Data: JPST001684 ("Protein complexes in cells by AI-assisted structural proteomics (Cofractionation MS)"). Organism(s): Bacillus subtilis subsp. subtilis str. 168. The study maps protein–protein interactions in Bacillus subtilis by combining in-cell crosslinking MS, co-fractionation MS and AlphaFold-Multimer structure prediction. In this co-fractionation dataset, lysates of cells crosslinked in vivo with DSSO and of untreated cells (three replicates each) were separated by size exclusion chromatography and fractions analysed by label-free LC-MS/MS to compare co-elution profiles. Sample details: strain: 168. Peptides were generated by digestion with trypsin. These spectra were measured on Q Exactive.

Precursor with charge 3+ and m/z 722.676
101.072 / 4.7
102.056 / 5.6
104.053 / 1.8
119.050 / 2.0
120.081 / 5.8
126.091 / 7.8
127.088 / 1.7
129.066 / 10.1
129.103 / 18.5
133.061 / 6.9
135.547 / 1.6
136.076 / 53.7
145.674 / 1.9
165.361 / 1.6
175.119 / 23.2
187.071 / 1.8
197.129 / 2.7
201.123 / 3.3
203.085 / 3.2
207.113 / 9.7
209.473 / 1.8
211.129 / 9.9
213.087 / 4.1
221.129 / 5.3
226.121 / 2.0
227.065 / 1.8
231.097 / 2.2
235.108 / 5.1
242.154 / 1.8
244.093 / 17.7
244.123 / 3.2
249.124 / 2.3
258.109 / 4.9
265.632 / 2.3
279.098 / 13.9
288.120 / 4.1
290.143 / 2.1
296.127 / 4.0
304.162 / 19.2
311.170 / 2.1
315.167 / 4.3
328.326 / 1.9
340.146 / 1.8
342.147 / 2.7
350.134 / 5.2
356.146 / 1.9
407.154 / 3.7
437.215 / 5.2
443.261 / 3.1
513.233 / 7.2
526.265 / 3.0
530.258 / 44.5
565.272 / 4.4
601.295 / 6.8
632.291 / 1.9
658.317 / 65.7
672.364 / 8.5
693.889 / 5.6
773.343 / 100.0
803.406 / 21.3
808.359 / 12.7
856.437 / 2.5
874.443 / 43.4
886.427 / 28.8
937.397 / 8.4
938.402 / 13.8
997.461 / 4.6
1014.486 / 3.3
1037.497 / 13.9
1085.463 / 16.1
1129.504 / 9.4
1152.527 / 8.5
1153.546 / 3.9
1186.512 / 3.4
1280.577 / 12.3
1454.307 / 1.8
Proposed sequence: KSGK[Acetyl]GTAMAYDQIDGAPEER 0.75 / K[Acetyl]SGKGTAMAYDQIDGAPEER 0.10
Protein: Elongation factor Tu (tuf, P33166)
Protein positions: 39-58
Taxon: Bacillus subtilis
Peak assignments (top candidate):
| m/z | ion |
|---|---|
| 101.07 | imm(Q) |
| 102.06 | imm(E) |
| 104.05 | imm(M) |
| 126.09 | imm(K(ac)-NH3) |
| 129.07 | int. GA |
| 136.08 | imm(Y) |
| 175.12 | y1 |
| 203.09 | int. AM |
| 207.11 | int. AY-CO |
| 226.12 | int. GAP |
| 235.11 | int. AY |
| 244.09 | int. DQ |
| 265.63 | y4++ |
| 279.10 | int. YD |
| 304.16 | y2 |
| 315.17 | int. SGK[Acetyl] |
| 350.13 | int. AYD |
| 356.15 | int. PEE |
| 407.15 | int. YDQ |
| 443.26 | b4 |
| 513.23 | y4-NH3 |
| 530.26 | y4 |
| 601.30 | y5 |
| 632.29 | b12-NH3++ |
| 658.32 | y6 |
| 672.36 | b7 |
| 773.34 | y7 |
| 803.41 | b8 |
| 856.44 | b9-H2O |
| 874.44 | b9 |
| 886.43 | y8 |
| 997.46 | y9-NH3 |
| 1014.49 | y9 |
| 1129.50 | y10 |
| 1152.53 | b11 |